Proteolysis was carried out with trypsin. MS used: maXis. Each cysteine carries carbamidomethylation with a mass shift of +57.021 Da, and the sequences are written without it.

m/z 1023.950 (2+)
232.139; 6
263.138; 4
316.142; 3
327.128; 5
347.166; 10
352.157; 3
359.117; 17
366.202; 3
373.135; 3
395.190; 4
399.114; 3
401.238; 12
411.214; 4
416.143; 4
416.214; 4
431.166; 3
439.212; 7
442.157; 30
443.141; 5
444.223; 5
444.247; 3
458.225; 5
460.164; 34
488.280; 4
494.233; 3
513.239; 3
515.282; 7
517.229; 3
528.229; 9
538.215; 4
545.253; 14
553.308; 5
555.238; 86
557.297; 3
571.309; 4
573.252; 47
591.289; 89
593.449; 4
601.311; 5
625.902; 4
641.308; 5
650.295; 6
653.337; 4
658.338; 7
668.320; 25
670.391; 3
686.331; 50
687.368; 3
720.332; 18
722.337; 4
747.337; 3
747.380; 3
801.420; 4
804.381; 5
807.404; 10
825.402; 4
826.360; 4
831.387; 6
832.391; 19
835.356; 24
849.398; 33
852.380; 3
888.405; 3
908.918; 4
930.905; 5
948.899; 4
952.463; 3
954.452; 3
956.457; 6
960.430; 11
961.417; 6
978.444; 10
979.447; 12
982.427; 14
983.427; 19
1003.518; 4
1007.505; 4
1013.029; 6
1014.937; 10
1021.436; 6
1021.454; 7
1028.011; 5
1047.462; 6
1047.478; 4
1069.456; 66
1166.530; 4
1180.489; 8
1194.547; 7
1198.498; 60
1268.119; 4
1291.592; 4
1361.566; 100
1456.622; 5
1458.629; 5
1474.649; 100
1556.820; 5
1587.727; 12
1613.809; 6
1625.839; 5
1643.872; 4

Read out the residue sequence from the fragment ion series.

The precursor has m/z 1023.950 and charge 2+, which gives a neutral mass of 2045.885 Da.

y ions read from the C-terminal end; the starting point is water plus a proton (19.018):
y2 232.139: +213.121 = tentatively G + R, or N + V, order unknown
y3 347.166: +115.027 = D
y4 494.233: +147.067 = F
y5 591.289: +97.056 = P
y6 720.332: +129.043 = E
y7 835.356: +115.024 = D
y8 982.427: +147.071 = F
y9 1069.456: +87.029 = S
y10 1198.498: +129.042 = E
y11 1361.566: +163.068 = Y
y12 1474.649: +113.083 = L/I
y13 1587.727: +113.078 = L/I
MH+ minus the last y ion: 459.17 = an unread stretch

b ladder as read from the N-terminus, with a proton (1.007) as the base:
b(n) 359.117: +358.110 = an unread stretch
b(n) 460.164: +101.047 = T
b(n) 573.252: +113.088 = L/I
b(n) 686.331: +113.079 = L/I
b(n) 849.398: +163.067 = Y
b(n) 978.444: +129.046 = E
b(n) 1456.622: +478.178 = an unread stretch

What the steps support is [358.110]TLLYESFDEPFD[213.121]; they leave the rest open. Read L as L or I.

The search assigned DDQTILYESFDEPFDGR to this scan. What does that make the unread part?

Gap 358.110 -> DDQ (358.112)
Gap 213.121 -> GR (213.123)
The peptide's calculated mass is 2045.885 Da.

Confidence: 99%
Fragment matches:
232.14,y2
347.17,y3
359.12,b3
442.16,b4-H2O
443.14,b4-NH3
458.23,int(DQTI)
460.16,b4
494.23,y4
545.25,a5
555.24,b5-H2O
573.25,b5
591.29,y5
658.34,a6
668.32,b6-H2O
686.33,b6
720.33,y6
831.39,b7-H2O
835.36,y7
849.40,b7
908.92,y15(2+)
960.43,b8-H2O
961.42,b8-NH3
978.44,b8
982.43,y8
1014.94,prec-H2O(2+)
1047.46,b9-H2O
1069.46,y9
1180.49,y10-H2O
1194.55,b10-H2O
1198.50,y10
1361.57,y11
1456.62,b12
1474.65,y12
1587.73,y13